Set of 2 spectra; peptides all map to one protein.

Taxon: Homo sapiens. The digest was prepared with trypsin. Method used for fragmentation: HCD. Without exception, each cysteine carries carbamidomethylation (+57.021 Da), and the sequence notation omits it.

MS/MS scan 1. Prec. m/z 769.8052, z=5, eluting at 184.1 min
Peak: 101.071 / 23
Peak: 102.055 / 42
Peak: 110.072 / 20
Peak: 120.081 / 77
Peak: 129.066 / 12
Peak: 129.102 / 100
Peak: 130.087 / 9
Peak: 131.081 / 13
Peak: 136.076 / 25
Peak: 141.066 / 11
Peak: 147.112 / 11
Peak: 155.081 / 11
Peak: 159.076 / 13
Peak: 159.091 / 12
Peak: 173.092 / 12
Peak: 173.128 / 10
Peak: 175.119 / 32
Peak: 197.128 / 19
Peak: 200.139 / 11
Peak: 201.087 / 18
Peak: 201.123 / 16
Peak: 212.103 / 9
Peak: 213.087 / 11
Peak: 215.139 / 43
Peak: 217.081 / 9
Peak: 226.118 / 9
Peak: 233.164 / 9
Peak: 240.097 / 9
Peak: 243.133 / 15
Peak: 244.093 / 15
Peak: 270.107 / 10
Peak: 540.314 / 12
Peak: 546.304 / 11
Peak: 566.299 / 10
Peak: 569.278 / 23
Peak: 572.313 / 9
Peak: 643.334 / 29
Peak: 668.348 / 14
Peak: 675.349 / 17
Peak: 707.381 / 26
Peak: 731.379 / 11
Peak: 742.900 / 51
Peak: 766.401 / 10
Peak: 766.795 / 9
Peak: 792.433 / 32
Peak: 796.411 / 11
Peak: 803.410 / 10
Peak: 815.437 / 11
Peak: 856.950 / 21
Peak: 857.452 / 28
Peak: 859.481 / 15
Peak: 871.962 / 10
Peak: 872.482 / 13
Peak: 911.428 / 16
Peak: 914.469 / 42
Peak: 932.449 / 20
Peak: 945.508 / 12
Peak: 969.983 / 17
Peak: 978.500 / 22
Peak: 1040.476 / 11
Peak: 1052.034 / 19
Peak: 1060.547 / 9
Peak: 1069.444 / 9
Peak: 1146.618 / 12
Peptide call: ERFIEQEKAKLEQLFQDEVAKAQQLREEQQR
Reliability: 0.99
Peak assignments: y1 = 175.119 | y10^2 = 643.334 | y11^2 = 707.381 | y12^2 = 742.900 | y13^2 = 792.433 | y14^2 = 856.950 | y15^2 = 914.469 | y16^2 = 978.500 | y17^2 = 1052.034 | b4 = 546.304 | b5 = 675.349 | b6 = 803.410 | b7 = 932.449 | b8 = 1060.547 | b9^2 = 566.299 | b13^2 = 815.437 | b15^2 = 945.508 | y16-NH3^2 = 969.983 | a1 = 102.055 | p-NH3^5 = 766.401 | internal KA = 200.139 | internal IE-CO = 215.139 | internal IE = 243.133 | internal QD = 244.093 | imm Q = 101.071 | imm F = 120.081 | y14^2+i = 857.452

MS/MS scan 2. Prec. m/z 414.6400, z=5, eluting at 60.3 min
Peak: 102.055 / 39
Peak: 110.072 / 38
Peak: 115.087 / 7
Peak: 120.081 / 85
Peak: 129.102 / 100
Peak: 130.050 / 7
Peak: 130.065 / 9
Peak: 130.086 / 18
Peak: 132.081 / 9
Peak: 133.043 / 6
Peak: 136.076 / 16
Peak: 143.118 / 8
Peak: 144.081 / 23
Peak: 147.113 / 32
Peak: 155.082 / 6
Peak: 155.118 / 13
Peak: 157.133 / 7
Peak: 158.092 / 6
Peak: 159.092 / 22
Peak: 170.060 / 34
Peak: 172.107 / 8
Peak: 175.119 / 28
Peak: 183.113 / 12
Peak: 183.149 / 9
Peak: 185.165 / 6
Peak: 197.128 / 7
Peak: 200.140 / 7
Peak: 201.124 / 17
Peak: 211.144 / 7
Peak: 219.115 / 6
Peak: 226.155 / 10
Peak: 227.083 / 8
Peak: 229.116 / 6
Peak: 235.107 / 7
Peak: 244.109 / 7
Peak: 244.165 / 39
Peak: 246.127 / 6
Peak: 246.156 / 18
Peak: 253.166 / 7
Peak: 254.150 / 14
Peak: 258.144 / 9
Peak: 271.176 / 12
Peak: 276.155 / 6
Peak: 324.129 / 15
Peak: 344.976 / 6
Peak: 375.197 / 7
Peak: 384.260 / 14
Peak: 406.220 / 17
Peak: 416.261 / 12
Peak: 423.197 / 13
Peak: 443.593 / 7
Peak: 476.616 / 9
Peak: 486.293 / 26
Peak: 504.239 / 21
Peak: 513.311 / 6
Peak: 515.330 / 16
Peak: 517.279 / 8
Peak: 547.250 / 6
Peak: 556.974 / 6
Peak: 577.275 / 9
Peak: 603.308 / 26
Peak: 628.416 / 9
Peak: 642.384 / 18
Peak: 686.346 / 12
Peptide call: KAALEEVERLKAKVEEAR
Reliability: 0.99
Peak assignments: y1 = 175.119 | y2 = 246.156 | y3 = 375.197 | y4 = 504.239 | y5 = 603.308 | y11^3 = 443.593 | y12^3 = 476.616 | b2 = 200.140 | b3 = 271.176 | b4 = 384.260 | y1-NH3 = 158.092 | y4-NH3^2 = 244.109 | b2-NH3 = 183.113 | b3-H2O = 253.166 | b3-NH3 = 254.150 | imm E = 102.055

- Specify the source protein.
  Plectin (PLEC, Q15149).